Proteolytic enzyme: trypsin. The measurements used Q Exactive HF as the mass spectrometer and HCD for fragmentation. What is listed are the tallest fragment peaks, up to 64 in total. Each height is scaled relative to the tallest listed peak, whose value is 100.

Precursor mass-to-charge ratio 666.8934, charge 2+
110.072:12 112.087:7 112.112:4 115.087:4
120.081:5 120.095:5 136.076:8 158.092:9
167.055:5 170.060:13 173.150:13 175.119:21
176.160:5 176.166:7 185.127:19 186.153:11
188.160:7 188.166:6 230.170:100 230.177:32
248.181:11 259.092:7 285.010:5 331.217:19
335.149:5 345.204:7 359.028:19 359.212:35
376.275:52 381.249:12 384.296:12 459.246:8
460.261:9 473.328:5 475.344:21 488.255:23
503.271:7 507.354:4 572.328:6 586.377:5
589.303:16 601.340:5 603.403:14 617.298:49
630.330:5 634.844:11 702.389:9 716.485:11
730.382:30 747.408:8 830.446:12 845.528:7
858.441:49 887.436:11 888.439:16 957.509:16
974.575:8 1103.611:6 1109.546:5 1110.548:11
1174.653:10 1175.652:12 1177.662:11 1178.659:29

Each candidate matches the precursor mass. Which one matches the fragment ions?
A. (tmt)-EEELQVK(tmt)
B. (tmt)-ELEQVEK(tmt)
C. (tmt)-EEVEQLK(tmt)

It is A, (tmt)-EEELQVK(tmt).

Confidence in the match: 99%
Fragment matches:
376.275  y1
475.344  y2
603.403  y3
716.485  y4
845.528  y5
974.575  y6
359.212  b1
488.255  b2
617.298  b3
730.382  b4
858.441  b5
957.509  b6
586.377  y3-NH3
331.217  a1
460.261  a2
589.303  a3
702.389  a4
830.446  a5
230.170  cleaved tag